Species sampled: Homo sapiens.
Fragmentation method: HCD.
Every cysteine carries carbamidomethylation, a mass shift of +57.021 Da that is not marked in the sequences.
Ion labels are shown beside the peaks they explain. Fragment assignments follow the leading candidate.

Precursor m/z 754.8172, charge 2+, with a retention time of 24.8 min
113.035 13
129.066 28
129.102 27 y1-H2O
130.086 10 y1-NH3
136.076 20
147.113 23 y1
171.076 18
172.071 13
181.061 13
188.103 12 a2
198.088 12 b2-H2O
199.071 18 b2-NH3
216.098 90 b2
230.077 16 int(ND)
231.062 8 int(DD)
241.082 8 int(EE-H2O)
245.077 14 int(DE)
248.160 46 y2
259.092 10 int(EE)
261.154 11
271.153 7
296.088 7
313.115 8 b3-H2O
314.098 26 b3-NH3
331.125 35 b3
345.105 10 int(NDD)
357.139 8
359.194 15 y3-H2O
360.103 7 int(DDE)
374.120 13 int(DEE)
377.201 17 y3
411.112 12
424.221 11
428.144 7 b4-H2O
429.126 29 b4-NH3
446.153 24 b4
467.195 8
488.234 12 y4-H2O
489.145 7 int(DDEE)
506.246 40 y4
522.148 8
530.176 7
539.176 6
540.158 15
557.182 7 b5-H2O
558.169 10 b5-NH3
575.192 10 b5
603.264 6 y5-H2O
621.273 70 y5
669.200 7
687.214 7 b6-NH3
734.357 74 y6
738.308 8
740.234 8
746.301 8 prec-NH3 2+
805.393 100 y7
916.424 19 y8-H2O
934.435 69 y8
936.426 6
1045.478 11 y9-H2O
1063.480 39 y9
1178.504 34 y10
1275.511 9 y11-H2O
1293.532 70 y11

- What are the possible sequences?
  TNDDEEALDEETK [secure]

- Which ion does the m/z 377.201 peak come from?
  At m/z 377.201: y3, corresponding to the last 3 residues (ETK), charge 1+.

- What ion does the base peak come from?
  m/z 805.393, ion y7, the last 7 residues (ALDEETK), charge 1+.

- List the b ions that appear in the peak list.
  b2, b3, b4 and b5.